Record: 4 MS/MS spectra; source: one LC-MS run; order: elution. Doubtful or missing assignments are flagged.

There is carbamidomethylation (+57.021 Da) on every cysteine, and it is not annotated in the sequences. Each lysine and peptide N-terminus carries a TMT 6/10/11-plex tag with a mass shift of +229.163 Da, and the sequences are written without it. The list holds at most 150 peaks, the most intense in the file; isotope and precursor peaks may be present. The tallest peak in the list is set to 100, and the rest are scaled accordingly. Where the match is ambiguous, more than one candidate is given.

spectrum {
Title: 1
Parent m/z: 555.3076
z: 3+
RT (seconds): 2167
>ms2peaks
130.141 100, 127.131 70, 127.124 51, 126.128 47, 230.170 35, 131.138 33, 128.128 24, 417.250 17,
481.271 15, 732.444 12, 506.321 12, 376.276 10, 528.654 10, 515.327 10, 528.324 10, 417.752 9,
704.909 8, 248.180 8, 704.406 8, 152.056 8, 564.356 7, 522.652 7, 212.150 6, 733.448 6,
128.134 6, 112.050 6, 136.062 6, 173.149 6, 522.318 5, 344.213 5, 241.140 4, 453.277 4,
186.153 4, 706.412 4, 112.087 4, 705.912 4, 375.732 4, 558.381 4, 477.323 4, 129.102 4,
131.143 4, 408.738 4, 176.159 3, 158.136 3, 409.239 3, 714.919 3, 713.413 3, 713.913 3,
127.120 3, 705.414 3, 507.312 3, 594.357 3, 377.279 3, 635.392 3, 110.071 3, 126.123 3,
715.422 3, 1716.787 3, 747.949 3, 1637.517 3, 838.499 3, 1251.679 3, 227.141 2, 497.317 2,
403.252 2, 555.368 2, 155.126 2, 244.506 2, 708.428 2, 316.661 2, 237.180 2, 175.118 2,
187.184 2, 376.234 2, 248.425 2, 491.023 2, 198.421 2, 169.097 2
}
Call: NHIRT[+79.9663]PASTK isolated at M+1 [confident, 99%]
Fragment assignments: y1 376.276 | y2 477.323 | y3 564.356 | y4 635.392 | y5 732.444 | b1 344.213 | b2 481.271 | b2++ 241.140 | b3 594.357 | b4++ 375.732 | b5-H3PO4++ 417.250 | a2 453.277 | precursor-H3PO4+++ 522.318 | H immonium 110.071 | R-NH3 immonium 112.087 | intact tag 230.170 | tag reporter 126.123 | tag reporter 126.128 | tag reporter 127.120 | tag reporter 127.124 | tag reporter 127.131 | tag reporter 128.128 | tag reporter 128.134 | tag reporter 130.141 | tag reporter 131.138 | tag reporter 131.143 | b4++ iso1 376.234 | y1 iso1 377.279 | b5-H3PO4++ iso1 417.752 | precursor-H3PO4+++ iso1 522.652 | y5 iso1 733.448

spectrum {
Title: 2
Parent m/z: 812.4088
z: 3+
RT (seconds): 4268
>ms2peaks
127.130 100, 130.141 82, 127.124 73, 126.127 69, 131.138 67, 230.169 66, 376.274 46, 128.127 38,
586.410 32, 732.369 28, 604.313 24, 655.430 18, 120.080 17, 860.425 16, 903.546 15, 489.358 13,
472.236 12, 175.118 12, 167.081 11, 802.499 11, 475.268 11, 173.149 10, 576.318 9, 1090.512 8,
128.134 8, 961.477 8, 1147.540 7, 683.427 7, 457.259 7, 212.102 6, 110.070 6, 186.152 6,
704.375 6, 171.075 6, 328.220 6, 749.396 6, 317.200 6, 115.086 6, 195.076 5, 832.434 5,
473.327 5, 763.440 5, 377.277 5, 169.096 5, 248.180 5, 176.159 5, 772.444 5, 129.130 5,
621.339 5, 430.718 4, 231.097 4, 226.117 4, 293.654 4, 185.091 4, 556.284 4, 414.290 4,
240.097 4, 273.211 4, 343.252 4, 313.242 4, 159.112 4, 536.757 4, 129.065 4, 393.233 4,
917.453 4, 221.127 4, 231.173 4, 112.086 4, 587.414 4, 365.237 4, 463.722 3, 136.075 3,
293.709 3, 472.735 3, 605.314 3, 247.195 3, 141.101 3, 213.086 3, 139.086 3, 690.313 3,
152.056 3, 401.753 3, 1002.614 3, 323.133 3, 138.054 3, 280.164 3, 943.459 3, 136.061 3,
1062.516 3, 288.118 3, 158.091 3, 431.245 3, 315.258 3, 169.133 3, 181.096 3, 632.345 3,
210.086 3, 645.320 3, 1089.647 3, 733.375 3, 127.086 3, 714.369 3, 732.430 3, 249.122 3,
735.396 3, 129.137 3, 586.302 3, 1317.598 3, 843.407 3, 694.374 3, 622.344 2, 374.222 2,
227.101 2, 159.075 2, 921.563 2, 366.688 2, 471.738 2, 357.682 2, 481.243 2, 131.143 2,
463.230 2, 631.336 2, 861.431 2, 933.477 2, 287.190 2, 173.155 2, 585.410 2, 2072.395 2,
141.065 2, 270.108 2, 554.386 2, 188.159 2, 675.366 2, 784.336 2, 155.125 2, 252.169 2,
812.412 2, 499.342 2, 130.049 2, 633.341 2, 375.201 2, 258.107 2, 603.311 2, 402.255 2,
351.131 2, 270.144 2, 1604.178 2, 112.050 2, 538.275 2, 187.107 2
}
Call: SGTEQQTEGTSVTFS[+79.9663]PLK [confident, 99%]
Fragment assignments: y1 376.274 | y2 489.358 | y3 586.410 | y3++ 293.709 | b1 317.200 | b2 374.222 | b3 475.268 | b4 604.313 | b5 732.369 | b6 860.425 | b7 961.477 | b8 1090.512 | b9 1147.540 | y4-H3PO4 655.430 | y4-H2O 735.396 | y4-H3PO4++ 328.220 | y5-H3PO4 802.499 | y5-H3PO4++ 401.753 | y6-H3PO4 903.546 | y7-H3PO4 1002.614 | y8-H3PO4 1089.647 | b3-H2O 457.259 | b4-H2O 586.302 | b6-NH3 843.407 | b7-H2O 943.459 | b11-H2O 1317.598 | a4 576.318 | a5 704.375 | a6 832.434 | a7 933.477 | a8 1062.516 | int(GT-H2O) 141.065 | int(GT) 159.075 | int(SV-CO) 159.112 | int(SV-H2O) 169.096 | int(SV) 187.107 | int(TE-H2O) 213.086 | int(TF-CO) 221.127 | int(TE) 231.097 | int(EQ-H2O) 240.097 | int(TF) 249.122 | int(EQ) 258.107 | int(GTE-H2O) 270.108 | int(GTE) 288.118 | F immonium 120.080 | intact tag 230.169 | tag reporter 126.127 | tag reporter 127.124 | tag reporter 127.130 | tag reporter 128.127 | tag reporter 128.134 | tag reporter 129.130 | tag reporter 129.137 | tag reporter 130.141 | tag reporter 131.138 | tag reporter 131.143 | intact tag iso1 231.173 | y1 iso1 377.277 | y5-H3PO4++ iso1 402.255 | y3 iso1 587.414 | b4 iso1 605.314 | b5 iso1 733.375 | b6 iso1 861.431

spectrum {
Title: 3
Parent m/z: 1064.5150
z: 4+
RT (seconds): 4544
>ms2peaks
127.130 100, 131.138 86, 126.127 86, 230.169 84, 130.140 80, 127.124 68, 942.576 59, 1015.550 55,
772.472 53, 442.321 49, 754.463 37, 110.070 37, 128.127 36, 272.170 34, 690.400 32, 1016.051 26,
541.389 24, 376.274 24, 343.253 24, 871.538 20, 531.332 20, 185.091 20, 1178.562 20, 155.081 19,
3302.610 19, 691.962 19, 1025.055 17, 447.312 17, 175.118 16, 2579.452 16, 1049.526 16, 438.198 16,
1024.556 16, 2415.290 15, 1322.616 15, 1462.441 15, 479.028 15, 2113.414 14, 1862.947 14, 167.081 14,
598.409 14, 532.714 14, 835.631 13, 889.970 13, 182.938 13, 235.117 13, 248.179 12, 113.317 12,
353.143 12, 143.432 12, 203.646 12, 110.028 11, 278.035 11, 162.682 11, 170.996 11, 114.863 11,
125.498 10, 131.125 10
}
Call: IVVGSSVAPGNTAPS[+79.9663]PSSPTSPTSDATTSLEMNNPHAIPR isolated at M+1 [doubtful, 20%]; IVVGSSVAPGNTAPSPSS[+79.9663]PTSPTSDATTSLEMNNPHAIPR isolated at M+1 [doubtful, 15%]; IVVGSSVAPGNTAPSPSSPTS[+79.9663]PTSDATTSLEMNNPHAIPR isolated at M+1 [doubtful, 15%]; IVVGSSVAPGNTAPSPSSPTSPTSDATTS[+79.9663]LEMNNPHAIPR isolated at M+1 [doubtful, 5%]
Fragment assignments, taking the likeliest candidate: y1 175.118 | y2 272.170 | y6 690.400 | y9 1049.526 | y10 1178.562 | b1 343.253 | b2 442.321 | b3 541.389 | b4 598.409 | b6 772.472 | b7 871.538 | b8 942.576 | b6-H2O 754.463 | int(PG) 155.081 | int(PS-H2O) 167.081 | int(PS) 185.091 | int(PH) 235.117 | H immonium 110.070 | intact tag 230.169 | tag reporter 126.127 | tag reporter 127.124 | tag reporter 127.130 | tag reporter 128.127 | tag reporter 130.140 | tag reporter 131.138

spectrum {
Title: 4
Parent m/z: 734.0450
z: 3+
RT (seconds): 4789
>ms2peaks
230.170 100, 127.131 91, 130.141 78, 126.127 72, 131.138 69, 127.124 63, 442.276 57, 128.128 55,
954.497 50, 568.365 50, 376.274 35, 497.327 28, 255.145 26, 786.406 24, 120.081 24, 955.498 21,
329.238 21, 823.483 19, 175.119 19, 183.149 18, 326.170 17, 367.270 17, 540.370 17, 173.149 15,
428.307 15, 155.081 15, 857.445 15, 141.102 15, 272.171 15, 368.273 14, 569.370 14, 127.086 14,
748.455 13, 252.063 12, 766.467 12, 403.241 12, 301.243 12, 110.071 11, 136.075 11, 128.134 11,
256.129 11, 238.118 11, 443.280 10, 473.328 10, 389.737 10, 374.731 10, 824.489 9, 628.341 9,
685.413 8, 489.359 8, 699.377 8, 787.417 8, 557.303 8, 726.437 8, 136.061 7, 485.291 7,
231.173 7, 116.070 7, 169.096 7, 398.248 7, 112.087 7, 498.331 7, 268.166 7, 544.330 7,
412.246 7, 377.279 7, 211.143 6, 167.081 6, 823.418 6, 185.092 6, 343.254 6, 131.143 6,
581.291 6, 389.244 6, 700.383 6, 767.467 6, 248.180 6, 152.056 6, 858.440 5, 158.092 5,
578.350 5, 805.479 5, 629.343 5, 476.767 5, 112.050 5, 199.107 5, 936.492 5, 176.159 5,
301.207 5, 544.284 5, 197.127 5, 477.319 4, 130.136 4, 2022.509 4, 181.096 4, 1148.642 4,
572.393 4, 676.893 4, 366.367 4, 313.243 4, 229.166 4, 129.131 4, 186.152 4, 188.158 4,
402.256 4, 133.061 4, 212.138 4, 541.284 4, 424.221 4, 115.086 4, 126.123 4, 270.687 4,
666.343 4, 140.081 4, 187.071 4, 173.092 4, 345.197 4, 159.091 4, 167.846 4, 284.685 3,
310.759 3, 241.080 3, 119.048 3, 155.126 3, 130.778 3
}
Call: VVS[+79.9663]APTGPLDPASAADGLPR [confident, 99%]
Fragment assignments: y1 175.119 | y2 272.171 | y4 442.276 | y5 557.303 | y6 628.341 | y7 699.377 | y8 786.406 | y9 857.445 | y10 954.497 | b1 329.238 | b2 428.307 | b4 666.343 | y1-NH3 158.092 | y2-NH3 255.145 | y10-H2O 936.492 | b3-H3PO4 497.327 | b4-H3PO4 568.365 | b6-H3PO4 766.467 | b7-H3PO4 823.483 | b10-H3PO4 1148.642 | a1 301.243 | int(PTG-H2O) 238.118 | int(PTG) 256.129 | int(GPL) 268.166 | int(PLD) 326.170 | int(PTGPLD) 581.291 | R-NH3 immonium 112.087 | intact tag 230.170 | tag reporter 126.123 | tag reporter 126.127 | tag reporter 127.124 | tag reporter 127.131 | tag reporter 128.128 | tag reporter 128.134 | tag reporter 129.131 | tag reporter 130.136 | tag reporter 130.141 | tag reporter 131.138 | tag reporter 131.143 | intact tag iso1 231.173 | y4 iso1 443.280 | b3-H3PO4 iso1 498.331 | b4-H3PO4 iso1 569.370 | y6 iso1 629.343 | y7 iso1 700.383 | b6-H3PO4 iso1 767.467 | b7-H3PO4 iso1 824.489 | y10 iso1 955.498

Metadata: This one is from Homo sapiens. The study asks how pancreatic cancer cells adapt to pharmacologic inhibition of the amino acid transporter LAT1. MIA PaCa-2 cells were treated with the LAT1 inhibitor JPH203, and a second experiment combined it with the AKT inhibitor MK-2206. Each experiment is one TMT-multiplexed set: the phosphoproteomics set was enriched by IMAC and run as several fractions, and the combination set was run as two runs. Enzymatic digestion was performed using trypsin. The data come from Q Exactive.